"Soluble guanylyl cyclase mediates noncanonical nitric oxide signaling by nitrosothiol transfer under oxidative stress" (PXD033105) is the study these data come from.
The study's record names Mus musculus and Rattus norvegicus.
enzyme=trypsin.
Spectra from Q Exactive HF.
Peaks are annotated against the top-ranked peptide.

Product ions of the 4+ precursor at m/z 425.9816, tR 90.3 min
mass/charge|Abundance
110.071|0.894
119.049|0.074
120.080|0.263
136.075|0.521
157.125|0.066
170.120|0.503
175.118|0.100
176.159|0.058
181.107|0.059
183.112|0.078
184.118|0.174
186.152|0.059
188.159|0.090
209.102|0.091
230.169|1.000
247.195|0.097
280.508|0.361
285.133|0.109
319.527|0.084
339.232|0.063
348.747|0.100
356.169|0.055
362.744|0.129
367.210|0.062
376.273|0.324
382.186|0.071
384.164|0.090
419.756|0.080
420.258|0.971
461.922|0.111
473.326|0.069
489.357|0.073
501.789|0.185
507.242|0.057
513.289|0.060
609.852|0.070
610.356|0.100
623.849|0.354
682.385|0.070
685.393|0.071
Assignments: 184.12 b1++, 362.74 b2++, 420.26 b3++, 280.51 b3+++, 501.79 b4++, 367.21 b5+++, 623.85 b6++, 461.92 b7+++, 339.23 a1, 181.11 internal HA-CO, 209.10 internal HA, 285.13 internal FH, 356.17 internal FHA, 382.19 internal PFH, 110.07 H immonium, 120.08 F immonium, 136.08 Y immonium, 230.17 tag ion
Proposed peptide: (tmt)-HK(tmt)DYPFHAEV (prob. 0.95)
PTMs: a TMT 6/10/11-plex tag on the N-terminus and a TMT 6/10/11-plex tag on K2
Formula: C74[13C]8H119N17[15N]2O20
Monoisotopic mass: 1699.9088 Da
Backbone bonds with an ion: 7 of 9
Observed mass: 1699.897 Da
Order taken from the database: A8-V10